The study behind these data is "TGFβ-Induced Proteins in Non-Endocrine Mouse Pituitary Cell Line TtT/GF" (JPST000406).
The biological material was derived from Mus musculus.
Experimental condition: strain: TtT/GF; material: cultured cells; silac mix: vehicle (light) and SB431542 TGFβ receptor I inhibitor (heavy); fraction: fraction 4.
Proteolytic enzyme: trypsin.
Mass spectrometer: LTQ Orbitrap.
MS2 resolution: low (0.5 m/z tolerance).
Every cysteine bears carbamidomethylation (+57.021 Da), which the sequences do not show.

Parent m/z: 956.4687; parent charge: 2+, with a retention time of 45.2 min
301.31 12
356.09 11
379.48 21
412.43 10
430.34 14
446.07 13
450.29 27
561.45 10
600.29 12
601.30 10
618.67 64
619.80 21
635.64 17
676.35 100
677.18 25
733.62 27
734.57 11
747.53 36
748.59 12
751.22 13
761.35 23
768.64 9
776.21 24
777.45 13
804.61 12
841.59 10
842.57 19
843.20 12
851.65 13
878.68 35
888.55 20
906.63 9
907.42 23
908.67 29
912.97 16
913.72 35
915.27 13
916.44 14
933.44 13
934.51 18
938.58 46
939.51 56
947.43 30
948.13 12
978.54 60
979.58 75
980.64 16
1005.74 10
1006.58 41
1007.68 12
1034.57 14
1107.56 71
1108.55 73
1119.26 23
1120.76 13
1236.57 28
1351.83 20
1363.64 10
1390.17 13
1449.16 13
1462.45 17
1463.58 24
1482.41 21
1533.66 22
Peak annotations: b6-H2O = 676.35, y10 = 1006.58, y9 = 878.68, precursor-H2O²⁺ = 947.43, y4 = 450.29, b7-NH3 = 776.21, b15 = 1533.66, y3 = 379.48, b8-H2O = 888.55, y16²⁺ = 842.57, y6 = 635.64, b9 = 1034.57, y10 isotope = 1007.68, b8 = 906.63
Best match: EVYMGNVIQGGEGQAPTR(+6.02)
P(correct): 99%
Formula: C74[13C]6H128N24O28S; Calculated monoisotopic mass: 1910.9252 Da; Explained intensity: 25%; Protein's organism: Mus musculus; Measured neutral mass: 1910.923 Da